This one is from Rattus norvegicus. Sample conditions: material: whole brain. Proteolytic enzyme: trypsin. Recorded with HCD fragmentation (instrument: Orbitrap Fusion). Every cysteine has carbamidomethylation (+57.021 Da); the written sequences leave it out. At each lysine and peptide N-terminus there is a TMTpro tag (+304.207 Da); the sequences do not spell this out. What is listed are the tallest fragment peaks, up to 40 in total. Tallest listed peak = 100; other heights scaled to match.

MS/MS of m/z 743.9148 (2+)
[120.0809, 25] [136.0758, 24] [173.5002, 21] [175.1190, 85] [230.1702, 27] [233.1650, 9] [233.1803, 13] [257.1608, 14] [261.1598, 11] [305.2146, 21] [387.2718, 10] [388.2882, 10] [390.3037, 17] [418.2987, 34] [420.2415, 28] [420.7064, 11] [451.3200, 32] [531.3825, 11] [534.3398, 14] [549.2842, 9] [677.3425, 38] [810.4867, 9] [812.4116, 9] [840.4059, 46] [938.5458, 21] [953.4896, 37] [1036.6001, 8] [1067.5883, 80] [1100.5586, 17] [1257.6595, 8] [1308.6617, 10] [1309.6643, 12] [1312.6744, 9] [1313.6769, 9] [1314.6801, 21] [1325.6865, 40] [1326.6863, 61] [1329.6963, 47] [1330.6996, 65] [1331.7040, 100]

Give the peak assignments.
Imm-F at 120.08; Imm-Y at 136.08; y(1) at 175.12; internal LF-CO at 233.17; y(2)-NH3 at 257.16; internal LF at 261.16; whole tag at 305.21; y(3) at 387.27; b(1) at 420.24; y(4) at 534.34; b(2) at 549.28; b(3) at 677.34; y(6) at 810.49; a(4) at 812.41; b(4) at 840.41; y(7) at 938.55; b(5) at 953.49; y(8) at 1067.59; b(6) at 1100.56

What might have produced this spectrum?
DEQYLFLVR
Assignment confidence: high, 99%